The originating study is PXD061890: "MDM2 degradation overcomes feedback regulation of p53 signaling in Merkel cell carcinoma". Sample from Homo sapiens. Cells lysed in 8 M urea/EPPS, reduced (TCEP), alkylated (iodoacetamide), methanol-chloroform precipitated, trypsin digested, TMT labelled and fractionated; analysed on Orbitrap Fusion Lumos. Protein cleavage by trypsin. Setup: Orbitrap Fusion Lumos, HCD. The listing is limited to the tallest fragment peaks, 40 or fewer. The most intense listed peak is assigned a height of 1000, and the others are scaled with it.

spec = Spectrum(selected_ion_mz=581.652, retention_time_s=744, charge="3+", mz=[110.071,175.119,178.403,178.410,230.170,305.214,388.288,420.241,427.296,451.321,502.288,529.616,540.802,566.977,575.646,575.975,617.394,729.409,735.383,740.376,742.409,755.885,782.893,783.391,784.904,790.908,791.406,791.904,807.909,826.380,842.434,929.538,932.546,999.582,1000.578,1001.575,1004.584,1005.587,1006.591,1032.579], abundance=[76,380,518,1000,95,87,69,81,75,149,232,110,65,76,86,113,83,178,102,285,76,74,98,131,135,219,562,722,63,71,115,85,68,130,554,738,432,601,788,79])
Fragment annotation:
175.12 y1
740.38 y6
502.29 b3(2+)
735.38 b7(2+)
575.65 precursor-18(3+)
575.98 precursor-17(3+)
305.21 whole tag
Best hit: [+304.2071]-K[+304.2071]EDMTYAVR + a sodium ion in place of a proton (+21.982 Da) (site open) (35%)
Neutral mass: 1741.934 Da